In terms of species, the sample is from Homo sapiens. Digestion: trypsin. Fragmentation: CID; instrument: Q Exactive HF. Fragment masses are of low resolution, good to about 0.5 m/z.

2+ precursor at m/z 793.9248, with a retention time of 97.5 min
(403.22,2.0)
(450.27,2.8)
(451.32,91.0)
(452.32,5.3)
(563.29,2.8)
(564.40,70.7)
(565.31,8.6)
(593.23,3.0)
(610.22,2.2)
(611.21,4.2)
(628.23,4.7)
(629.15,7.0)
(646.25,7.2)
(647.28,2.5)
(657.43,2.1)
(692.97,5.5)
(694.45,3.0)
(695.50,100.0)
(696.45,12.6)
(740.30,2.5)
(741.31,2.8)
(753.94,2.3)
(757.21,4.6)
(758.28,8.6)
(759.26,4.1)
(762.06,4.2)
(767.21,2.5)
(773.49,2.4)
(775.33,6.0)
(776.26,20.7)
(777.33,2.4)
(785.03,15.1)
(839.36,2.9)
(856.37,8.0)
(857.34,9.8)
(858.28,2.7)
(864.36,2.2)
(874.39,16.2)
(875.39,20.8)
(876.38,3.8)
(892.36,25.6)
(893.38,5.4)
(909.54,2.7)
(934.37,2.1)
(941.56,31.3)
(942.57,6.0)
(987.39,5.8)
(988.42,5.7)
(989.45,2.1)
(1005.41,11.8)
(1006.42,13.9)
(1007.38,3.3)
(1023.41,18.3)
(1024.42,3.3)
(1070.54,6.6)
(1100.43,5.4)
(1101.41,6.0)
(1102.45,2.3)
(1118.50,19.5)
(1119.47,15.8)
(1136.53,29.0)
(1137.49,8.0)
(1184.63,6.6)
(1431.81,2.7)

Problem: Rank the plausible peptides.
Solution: TTAENEFVMLK[TMTpro]
Estimated probability: 99%
Next best: n/a

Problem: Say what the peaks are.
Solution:
- 695.50: y(3)
- 451.32: y(1)
- 564.40: y(2)
- 941.56: y(5)
- 1136.53: b(10)
- 892.36: b(8)
- 875.39: b(8)-NH3
- 776.26: b(7)-NH3
- 1118.50: b(10)-H2O
- 1023.41: b(9)
- 874.39: b(8)-H2O
- 785.03: p-H2O²⁺
- 1006.42: b(9)-NH3
- 696.45: y(3) isotope
- 1005.41: b(9)-H2O
- 565.31: y(2) isotope
- 1137.49: b(10) isotope
- 646.25: b(6)
- 629.15: b(6)-NH3
- 1070.54: y(6)
- 1184.63: y(7)
- 775.33: b(7)-H2O
- 942.57: y(5) isotope
- 692.97: y(9)²⁺
- 893.38: b(8) isotope
- 452.32: y(1) isotope
- 628.23: b(6)-H2O
- 876.38: b(8)-NH3 isotope
- 1024.42: b(9) isotope
- 1007.38: b(9)-NH3 isotope
- 647.28: b(6) isotope
- 777.33: b(7)-NH3 isotope
- 864.36: a(8)
- 657.43: y(8)²⁺
- 403.22: b(4)